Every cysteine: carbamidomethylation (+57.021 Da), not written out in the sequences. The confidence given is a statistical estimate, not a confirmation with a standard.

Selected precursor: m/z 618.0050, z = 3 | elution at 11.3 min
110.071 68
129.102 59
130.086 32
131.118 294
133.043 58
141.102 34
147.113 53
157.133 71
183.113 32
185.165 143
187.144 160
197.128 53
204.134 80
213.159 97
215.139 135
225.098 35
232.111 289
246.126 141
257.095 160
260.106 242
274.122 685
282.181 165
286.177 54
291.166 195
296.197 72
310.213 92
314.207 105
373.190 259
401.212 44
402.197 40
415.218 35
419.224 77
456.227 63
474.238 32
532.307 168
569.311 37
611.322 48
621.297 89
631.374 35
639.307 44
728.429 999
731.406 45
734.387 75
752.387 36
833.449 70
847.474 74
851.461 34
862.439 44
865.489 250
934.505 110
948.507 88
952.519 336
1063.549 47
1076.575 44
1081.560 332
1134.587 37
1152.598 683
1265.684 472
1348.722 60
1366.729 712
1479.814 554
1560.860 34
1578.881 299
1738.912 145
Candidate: ICVITLAESHPVLQSGK (0.99)
Mods: only the fixed ones
Chemical formula: C81H138N22O25S
Calculated mass: 1850.9924 Da
Matched intensity: 87%
Bond coverage: 16 of 16
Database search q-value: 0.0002
Neutral mass: 1850.993 Da
Residues the ladder does not order: none
Peak assignments:
mz,ion
110.071,Imm-H
129.102,y1-H2O
130.086,y1-NH3
133.043,Imm-C(cam)
147.113,y1
185.165,internal-VI-CO
187.144,internal-IT-CO
197.128,internal-PV
204.134,y2
213.159,internal-VI
215.139,internal-IT
225.098,internal-SH
232.111,internal-CV-CO
246.126,a2
260.106,internal-CV
274.122,b2
286.177,internal-TLA
291.166,y3
296.197,internal-VIT-H2O
310.213,internal-PVL
314.207,internal-VIT
373.190,b3
401.212,y4-H2O
402.197,y4-NH3
415.218,internal-TLAE
419.224,y4
474.238,internal-CVIT
532.307,y5
569.311,b5-H2O
611.322,b11++
631.374,y6
728.429,y7
731.406,y14-H2O++
847.474,y8-H2O
865.489,y8
934.505,y9-H2O
952.519,y9
1063.549,y10-H2O
1081.560,y10
1134.587,y11-H2O
1152.598,y11
1265.684,y12
1348.722,y13-H2O
1366.729,y13
1479.814,y14
1560.860,y15-H2O
1578.881,y15
1738.912,y16

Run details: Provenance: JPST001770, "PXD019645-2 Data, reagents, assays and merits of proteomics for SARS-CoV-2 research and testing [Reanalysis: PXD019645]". The sample was digested using trypsin. Instrument of acquisition: Orbitrap Fusion Lumos.